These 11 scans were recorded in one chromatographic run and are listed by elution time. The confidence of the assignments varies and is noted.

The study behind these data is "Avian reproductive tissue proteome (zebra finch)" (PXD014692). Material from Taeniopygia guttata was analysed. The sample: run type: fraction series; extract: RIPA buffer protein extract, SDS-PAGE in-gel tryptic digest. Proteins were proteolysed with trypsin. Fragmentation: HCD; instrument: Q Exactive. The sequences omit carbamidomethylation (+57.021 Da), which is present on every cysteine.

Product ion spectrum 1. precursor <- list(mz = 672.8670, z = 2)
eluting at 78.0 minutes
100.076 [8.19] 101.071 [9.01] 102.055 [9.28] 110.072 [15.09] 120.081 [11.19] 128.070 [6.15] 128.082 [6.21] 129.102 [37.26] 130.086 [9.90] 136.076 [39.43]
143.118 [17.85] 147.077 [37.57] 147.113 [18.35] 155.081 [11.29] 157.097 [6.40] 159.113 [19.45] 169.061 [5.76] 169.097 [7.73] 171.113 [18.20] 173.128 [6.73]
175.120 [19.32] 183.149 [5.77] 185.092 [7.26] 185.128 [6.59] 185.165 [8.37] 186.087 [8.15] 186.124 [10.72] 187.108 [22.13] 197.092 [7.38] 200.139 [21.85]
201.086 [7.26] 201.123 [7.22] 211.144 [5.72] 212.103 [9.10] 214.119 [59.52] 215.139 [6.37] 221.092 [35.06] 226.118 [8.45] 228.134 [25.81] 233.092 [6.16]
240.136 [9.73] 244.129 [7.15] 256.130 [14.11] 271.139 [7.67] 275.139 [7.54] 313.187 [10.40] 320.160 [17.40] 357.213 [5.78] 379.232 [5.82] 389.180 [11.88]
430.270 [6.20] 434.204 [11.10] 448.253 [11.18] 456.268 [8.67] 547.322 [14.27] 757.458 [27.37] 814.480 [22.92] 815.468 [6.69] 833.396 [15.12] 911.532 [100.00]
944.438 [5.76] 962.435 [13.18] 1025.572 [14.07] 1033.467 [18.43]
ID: YGVNPGPIVATTR
Estimated probability: 0.99
Cleavages seen: 8 of 12 | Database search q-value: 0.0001
Matched peaks:
y1+: 175.120
y4+: 448.253
y5+: 547.322
y7+: 757.458
y7++: 379.232
y8+: 814.480
y9+: 911.532
y9++: 456.268
y10+: 1025.572
b2+: 221.092
b3+: 320.160
b4+: 434.204
int GVN: 271.139
imm(Y): 136.076

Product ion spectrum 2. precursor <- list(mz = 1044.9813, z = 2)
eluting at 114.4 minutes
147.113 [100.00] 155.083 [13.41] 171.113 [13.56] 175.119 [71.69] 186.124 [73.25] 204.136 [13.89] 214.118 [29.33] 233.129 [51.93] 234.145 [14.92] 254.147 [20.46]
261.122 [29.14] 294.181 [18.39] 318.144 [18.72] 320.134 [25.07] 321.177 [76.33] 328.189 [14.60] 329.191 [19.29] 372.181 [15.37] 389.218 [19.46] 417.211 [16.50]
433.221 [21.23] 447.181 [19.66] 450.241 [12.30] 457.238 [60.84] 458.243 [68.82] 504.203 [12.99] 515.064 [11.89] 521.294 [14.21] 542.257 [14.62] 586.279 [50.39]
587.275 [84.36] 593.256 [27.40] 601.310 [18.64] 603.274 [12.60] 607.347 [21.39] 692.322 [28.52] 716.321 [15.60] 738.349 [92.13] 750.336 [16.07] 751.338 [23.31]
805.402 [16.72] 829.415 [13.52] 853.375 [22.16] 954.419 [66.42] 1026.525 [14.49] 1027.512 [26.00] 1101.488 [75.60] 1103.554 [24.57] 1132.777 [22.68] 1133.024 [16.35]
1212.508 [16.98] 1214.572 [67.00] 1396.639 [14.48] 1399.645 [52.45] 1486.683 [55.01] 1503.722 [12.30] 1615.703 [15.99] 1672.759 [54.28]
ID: VGPYGESGQLFTDGCSISSK
Estimated probability: 0.99
Cleavages seen: 14 of 19 | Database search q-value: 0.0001
Matched peaks:
y1+: 147.113
y2+: 234.145
y3+: 321.177
y5+: 521.294
y7+: 738.349
y8+: 853.375
y9+: 954.419
y10+: 1101.488
y11+: 1214.572
y13+: 1399.645
y14+: 1486.683
y15+: 1615.703
y16+: 1672.759
b3+: 254.147
b4+: 417.211
b6+: 603.274
a4+: 389.218
int GP: 155.083
int PY-CO: 233.129
int PY: 261.122
int GPY: 318.144

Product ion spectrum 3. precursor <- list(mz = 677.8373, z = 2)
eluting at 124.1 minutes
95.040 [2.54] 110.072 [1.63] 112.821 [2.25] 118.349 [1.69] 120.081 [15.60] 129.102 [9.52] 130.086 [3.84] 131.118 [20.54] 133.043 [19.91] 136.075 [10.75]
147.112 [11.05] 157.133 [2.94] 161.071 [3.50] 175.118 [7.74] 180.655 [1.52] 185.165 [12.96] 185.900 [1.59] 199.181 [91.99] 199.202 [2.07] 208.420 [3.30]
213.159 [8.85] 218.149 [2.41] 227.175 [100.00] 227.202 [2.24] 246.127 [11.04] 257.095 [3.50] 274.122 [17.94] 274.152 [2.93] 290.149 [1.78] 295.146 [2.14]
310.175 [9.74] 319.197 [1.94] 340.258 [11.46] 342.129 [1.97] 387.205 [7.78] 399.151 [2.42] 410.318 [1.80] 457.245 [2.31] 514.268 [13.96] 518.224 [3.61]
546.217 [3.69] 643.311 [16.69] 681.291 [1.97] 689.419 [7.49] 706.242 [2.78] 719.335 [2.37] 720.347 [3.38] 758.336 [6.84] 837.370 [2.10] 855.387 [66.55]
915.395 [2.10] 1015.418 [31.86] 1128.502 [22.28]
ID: LLICPDEGFYK
Estimated probability: 0.99
Cleavages seen: 9 of 10 | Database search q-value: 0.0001
Matched peaks:
y1+: 147.112
y2+: 310.175
y3+: 457.245
y4+: 514.268
y5+: 643.311
y6+: 758.336
y7+: 855.387
y8+: 1015.418
y9+: 1128.502
b2+: 227.175
b3+: 340.258
y1-H2O+: 129.102
y1-NH3+: 130.086
y7-H2O+: 837.370
a2+: 199.181
int IC-CO: 246.127
int IC: 274.122
int PDE: 342.129
int LIC: 387.205
int PDEG: 399.151
int PDEGF: 546.217
imm(F): 120.081
imm(C(cam)): 133.043
imm(Y): 136.075

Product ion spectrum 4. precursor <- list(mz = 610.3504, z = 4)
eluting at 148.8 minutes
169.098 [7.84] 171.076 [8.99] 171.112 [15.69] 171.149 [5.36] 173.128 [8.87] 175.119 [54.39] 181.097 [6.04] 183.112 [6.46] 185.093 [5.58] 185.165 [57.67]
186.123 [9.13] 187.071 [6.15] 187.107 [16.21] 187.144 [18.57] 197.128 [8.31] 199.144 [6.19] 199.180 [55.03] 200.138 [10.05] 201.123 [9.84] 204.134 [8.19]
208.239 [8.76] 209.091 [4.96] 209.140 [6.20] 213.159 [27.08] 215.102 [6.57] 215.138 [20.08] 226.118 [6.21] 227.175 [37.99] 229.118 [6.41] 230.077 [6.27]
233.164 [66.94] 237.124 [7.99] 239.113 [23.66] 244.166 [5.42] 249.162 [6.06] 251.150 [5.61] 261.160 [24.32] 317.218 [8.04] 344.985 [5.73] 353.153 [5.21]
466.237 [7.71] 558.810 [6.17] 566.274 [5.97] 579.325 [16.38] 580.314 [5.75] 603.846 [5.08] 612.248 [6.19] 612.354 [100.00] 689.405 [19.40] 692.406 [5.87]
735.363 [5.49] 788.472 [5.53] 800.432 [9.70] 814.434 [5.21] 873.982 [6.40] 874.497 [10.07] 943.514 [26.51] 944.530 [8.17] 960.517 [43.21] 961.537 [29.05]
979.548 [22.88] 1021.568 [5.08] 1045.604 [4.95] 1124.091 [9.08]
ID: LLTHNLLSSHVPGLRPGGGFPLR
Estimated probability: 0.90
Cleavages seen: 8 of 22 | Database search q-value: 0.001
Matched peaks:
y1+: 175.119
y8+: 800.432
y12++: 612.354
y17++: 873.982
b2+: 227.175
b5+: 579.325
b6+: 692.406
b9+: 979.548
b10++: 558.810
y12-NH3++: 603.846
b7-NH3+: 788.472
b9-H2O+: 961.537
a2+: 199.180
int LTHN: 466.237

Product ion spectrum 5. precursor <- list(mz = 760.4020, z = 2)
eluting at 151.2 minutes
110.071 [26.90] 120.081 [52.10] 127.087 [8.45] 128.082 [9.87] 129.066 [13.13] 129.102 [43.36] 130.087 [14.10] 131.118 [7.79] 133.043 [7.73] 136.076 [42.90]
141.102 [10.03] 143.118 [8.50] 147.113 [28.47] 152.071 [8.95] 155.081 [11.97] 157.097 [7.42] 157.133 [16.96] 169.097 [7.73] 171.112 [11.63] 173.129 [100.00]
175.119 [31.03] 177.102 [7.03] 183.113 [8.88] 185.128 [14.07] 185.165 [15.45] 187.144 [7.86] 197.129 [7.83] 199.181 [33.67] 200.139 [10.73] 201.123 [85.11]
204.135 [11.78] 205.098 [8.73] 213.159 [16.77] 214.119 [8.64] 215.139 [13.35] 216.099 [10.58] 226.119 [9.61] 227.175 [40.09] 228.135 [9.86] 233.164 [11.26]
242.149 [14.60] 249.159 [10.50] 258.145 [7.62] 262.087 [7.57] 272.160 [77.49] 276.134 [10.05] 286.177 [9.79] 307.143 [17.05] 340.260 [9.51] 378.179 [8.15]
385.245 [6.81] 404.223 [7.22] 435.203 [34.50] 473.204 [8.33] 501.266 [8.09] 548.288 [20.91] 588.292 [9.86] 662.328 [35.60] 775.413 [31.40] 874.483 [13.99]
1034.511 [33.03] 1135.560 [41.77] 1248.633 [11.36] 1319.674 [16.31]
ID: TVALTCVLNIGACK
Estimated probability: 0.99
Cleavages seen: 12 of 13 | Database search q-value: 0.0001
Matched peaks:
y1+: 147.113
y2+: 307.143
y3+: 378.179
y4+: 435.203
y5+: 548.288
y6+: 662.328
y7+: 775.413
y8+: 874.483
y9+: 1034.511
y10+: 1135.560
y11+: 1248.633
y12+: 1319.674
b2+: 201.123
b3+: 272.160
b4+: 385.245
y1-H2O+: 129.102
y1-NH3+: 130.087
b2-H2O+: 183.113
a2+: 173.129
int GA: 129.066
int VA-CO: 143.118
int AL-CO: 157.133
int VA: 171.112
int AL: 185.128
int VL-CO: 185.165
int LT-CO: 187.144
int LT-H2O: 197.129
int LN-CO: 200.139
int VL: 213.159
int LT: 215.139
int LN: 228.135
int IGA: 242.149
int TC: 262.087
int ALT: 286.177
imm(C(cam)): 133.043

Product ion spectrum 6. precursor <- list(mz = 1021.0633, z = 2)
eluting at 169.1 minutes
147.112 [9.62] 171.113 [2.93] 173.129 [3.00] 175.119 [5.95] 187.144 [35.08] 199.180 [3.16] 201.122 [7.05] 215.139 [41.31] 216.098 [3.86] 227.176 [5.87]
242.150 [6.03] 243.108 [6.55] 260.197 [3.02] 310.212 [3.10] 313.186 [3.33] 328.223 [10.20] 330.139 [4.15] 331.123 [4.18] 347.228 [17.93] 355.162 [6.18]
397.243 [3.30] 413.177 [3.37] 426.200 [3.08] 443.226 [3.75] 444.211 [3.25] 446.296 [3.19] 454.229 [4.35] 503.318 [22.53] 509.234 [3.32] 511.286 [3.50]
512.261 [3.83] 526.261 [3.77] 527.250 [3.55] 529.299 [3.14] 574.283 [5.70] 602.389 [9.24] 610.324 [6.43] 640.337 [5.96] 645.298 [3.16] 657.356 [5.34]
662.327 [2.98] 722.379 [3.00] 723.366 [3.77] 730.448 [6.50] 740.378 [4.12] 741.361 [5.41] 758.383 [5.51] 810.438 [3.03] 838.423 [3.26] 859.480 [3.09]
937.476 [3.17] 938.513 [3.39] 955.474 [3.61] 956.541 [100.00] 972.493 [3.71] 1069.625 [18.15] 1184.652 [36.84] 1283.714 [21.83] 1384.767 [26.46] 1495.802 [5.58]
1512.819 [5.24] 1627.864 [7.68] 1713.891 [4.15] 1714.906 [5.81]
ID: TILSNQTVDIPEQVGVSLK
Estimated probability: 0.99
Cleavages seen: 16 of 18 | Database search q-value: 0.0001
Matched peaks:
y1+: 147.112
y2+: 260.197
y3+: 347.228
y4+: 446.296
y5+: 503.318
y6+: 602.389
y7+: 730.448
y8+: 859.480
y9+: 956.541
y10+: 1069.625
y11+: 1184.652
y12+: 1283.714
y13+: 1384.767
y14+: 1512.819
y16+: 1713.891
b2+: 215.139
b3+: 328.223
b5+: 529.299
b6+: 657.356
b9+: 972.493
y14-NH3+: 1495.802
b3-H2O+: 310.212
b4-H2O+: 397.243
b5-H2O+: 511.286
b6-NH3+: 640.337
b9-NH3+: 955.474
a2+: 187.144
int LS-CO: 173.129
int IL-CO: 199.180
int LS: 201.122
int IL: 227.176
int NQ: 243.108
int SNQ: 330.139
int PEQ: 355.162
int LSNQ: 443.226
int QTVD: 444.211
int PEQV: 454.229
y16+ 13C: 1714.906

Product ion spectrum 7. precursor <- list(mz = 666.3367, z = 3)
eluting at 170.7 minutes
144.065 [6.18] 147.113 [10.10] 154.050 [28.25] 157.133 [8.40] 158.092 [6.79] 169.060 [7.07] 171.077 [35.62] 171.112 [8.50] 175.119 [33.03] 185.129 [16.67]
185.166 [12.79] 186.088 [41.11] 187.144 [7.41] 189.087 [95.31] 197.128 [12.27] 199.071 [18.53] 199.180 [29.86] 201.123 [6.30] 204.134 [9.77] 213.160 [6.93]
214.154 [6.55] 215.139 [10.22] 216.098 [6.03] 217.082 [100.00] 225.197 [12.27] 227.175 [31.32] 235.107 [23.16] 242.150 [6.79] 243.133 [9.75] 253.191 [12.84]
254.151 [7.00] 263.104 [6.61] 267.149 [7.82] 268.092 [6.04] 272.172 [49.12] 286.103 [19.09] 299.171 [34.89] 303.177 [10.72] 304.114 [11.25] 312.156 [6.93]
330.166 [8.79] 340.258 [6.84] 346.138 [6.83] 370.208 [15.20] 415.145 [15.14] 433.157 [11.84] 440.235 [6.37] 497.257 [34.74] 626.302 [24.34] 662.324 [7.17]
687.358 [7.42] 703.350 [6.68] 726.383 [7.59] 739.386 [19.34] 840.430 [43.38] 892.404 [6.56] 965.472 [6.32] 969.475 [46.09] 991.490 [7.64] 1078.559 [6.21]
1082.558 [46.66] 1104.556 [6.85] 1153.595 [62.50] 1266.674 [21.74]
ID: SESEIGQIALETLEGHQR
Estimated probability: 0.99
Cleavages seen: 15 of 17 | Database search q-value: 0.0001
Matched peaks:
y1+: 175.119
y2+: 303.177
y3+: 440.235
y4+: 497.257
y5+: 626.302
y6+: 739.386
y7+: 840.430
y8+: 969.475
y9+: 1082.558
y10+: 1153.595
y11+: 1266.674
y13++: 726.383
b2+: 217.082
b3+: 304.114
b4+: 433.157
y1-NH3+: 158.092
b2-H2O+: 199.071
b3-H2O+: 286.103
b4-H2O+: 415.145
a2+: 189.087
int IA-CO: 157.133
int IG: 171.112
int IA: 185.129
int GQ: 186.088
int TL-CO: 187.144
int TL-H2O: 197.128
int QI-CO: 214.154
int TL: 215.139
int QI: 242.150
int EI: 243.133
int IGQ: 299.171
int SEI-H2O: 312.156
int SEI: 330.166
int GQIA: 370.208

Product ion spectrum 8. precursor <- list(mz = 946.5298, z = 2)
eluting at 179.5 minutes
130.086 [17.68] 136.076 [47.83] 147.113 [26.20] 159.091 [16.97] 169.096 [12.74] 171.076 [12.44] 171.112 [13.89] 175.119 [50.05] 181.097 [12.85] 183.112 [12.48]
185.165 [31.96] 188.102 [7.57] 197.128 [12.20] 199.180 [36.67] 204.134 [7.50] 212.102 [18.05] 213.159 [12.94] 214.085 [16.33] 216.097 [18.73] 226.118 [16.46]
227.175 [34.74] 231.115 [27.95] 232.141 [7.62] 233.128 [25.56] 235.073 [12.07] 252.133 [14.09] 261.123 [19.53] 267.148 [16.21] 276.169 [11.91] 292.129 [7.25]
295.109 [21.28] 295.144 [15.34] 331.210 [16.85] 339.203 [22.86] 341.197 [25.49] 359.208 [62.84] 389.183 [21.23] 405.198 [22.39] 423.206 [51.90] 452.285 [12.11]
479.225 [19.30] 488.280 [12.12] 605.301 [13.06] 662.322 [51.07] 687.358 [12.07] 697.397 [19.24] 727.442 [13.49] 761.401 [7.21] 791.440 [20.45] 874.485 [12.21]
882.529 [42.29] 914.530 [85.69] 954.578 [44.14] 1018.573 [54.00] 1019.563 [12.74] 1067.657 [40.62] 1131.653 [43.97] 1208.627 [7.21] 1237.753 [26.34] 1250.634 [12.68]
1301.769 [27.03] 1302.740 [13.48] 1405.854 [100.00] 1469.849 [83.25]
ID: KFM(ox)PAGLIAGVSLLM(ox)VGR
Estimated probability: 0.99
Cleavages seen: 9 of 17 | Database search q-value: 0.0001
Matched peaks:
y1+: 175.119
y2+: 232.141
y3+: 331.210
y7+: 791.440
y10+: 1018.573
y11+: 1131.653
y13+: 1301.769
y15+: 1469.849
b2+: 276.169
b3+: 423.206
b7+: 761.401
b8+: 874.485
y7-CH4SO+: 727.442
y10-CH4SO+: 954.578
y11-CH4SO+: 1067.657
y15-CH4SO+: 1405.854
b3-CH4SO+: 359.208
b3-H2O+: 405.198
precursor-CH4SO++: 914.530
int PAG: 226.118
int PAGL: 339.203
int PAGLI: 452.285

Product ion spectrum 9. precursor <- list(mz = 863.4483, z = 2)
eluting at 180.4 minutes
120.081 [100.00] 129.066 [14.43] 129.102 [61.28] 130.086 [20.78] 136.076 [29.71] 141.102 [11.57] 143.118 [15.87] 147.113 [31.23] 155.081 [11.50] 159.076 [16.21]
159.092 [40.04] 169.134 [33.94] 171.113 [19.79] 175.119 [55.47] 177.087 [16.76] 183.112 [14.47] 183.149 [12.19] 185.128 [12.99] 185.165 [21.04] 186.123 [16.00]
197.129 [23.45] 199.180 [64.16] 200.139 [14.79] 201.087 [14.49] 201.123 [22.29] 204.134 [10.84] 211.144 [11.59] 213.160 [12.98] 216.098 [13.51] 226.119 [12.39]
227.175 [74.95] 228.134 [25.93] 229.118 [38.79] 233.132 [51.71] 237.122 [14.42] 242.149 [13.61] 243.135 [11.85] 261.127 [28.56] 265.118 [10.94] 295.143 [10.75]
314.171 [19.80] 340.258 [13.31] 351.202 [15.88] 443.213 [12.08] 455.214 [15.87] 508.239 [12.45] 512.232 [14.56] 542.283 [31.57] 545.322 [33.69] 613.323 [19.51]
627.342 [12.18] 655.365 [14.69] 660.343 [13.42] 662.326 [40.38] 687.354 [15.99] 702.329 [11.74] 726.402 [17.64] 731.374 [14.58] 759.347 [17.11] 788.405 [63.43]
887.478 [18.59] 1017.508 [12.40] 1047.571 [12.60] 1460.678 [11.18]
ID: LNWHQLENIGNFIK
Estimated probability: 0.55
Alternatives: QPGAGRLCPAAAARSSR, probability 0.05; something else, probability 0.40
Matched peaks (best match):
y1+: 147.113
y9+: 1047.571
b2+: 228.134
y1-H2O+: 129.102
y1-NH3+: 130.086
b8-H2O+: 1017.508
a2+: 200.139
imm(F): 120.081
imm(W): 159.092

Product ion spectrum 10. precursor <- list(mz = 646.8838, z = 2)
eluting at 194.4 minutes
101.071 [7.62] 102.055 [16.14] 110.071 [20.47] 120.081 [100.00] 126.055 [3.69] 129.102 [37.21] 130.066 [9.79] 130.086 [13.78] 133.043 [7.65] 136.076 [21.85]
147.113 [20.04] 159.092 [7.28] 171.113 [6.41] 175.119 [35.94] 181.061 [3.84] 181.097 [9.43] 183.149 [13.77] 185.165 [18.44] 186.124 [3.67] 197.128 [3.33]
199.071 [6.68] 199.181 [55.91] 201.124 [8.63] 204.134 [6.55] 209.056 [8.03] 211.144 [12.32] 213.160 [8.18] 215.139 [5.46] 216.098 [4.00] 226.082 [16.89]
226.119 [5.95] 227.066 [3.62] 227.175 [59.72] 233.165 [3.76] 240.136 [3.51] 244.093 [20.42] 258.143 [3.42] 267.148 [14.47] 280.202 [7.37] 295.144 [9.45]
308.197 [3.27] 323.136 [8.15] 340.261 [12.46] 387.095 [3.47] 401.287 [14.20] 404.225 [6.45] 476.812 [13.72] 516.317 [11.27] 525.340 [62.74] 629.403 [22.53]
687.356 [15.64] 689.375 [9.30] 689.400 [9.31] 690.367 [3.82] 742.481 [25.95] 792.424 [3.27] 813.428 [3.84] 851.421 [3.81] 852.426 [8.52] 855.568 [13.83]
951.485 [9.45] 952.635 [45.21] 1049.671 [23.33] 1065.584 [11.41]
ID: ENPPLLLDLLR
Estimated probability: 0.99
Cleavages seen: 8 of 10 | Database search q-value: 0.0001
Matched peaks:
y1+: 175.119
y3+: 401.287
y4+: 516.317
y5+: 629.403
y6+: 742.481
y7+: 855.568
y8++: 476.812
y9+: 1049.671
y9++: 525.340
b2+: 244.093
b2-H2O+: 226.082
b2-NH3+: 227.066
b3-H2O+: 323.136
a1+: 102.055
a2+: 216.098
int PPL: 308.197
int LLL: 340.261

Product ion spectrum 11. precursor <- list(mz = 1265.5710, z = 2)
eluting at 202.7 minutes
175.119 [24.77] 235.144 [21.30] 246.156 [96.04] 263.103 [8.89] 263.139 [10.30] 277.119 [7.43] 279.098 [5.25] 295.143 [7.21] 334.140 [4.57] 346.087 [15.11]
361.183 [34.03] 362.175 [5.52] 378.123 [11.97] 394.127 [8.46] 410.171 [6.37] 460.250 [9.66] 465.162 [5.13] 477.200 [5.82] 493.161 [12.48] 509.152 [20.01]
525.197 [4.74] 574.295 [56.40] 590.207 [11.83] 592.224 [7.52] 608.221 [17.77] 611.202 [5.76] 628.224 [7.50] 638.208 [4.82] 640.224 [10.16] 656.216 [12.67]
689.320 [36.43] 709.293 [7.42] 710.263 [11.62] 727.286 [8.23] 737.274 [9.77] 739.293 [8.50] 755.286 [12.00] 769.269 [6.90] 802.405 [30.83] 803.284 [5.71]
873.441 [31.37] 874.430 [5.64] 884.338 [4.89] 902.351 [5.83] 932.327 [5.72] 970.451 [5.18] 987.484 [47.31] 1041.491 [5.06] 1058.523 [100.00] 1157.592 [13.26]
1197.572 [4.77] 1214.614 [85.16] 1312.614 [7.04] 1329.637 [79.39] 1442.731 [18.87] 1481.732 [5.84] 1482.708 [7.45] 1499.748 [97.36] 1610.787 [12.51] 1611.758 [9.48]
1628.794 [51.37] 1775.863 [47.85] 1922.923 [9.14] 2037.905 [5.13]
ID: VYDDDFFEGLDGVANALDNVDAR
Estimated probability: 0.99
Cleavages seen: 19 of 22 | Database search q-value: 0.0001
Matched peaks:
y1+: 175.119
y2+: 246.156
y3+: 361.183
y4+: 460.250
y5+: 574.295
y6+: 689.320
y7+: 802.405
y8+: 873.441
y9+: 987.484
y10+: 1058.523
y11+: 1157.592
y12+: 1214.614
y13+: 1329.637
y14+: 1442.731
y15+: 1499.748
y16+: 1628.794
y17+: 1775.863
y18+: 1922.923
b2+: 263.139
b5+: 608.221
b6+: 755.286
b7+: 902.351
y9-NH3+: 970.451
y10-NH3+: 1041.491
y13-NH3+: 1312.614
y15-H2O+: 1481.732
y15-NH3+: 1482.708
y16-H2O+: 1610.787
y16-NH3+: 1611.758
b5-H2O+: 590.207
b6-H2O+: 737.274
b7-H2O+: 884.338
a2+: 235.144
int DF: 263.103
int FE: 277.119
int YD: 279.098
int FF: 295.143
int FEG: 334.140
int DDD: 346.087
int YDD: 394.127
int DFF: 410.171
int DDDF: 493.161
int YDDD: 509.152
int DDFF: 525.197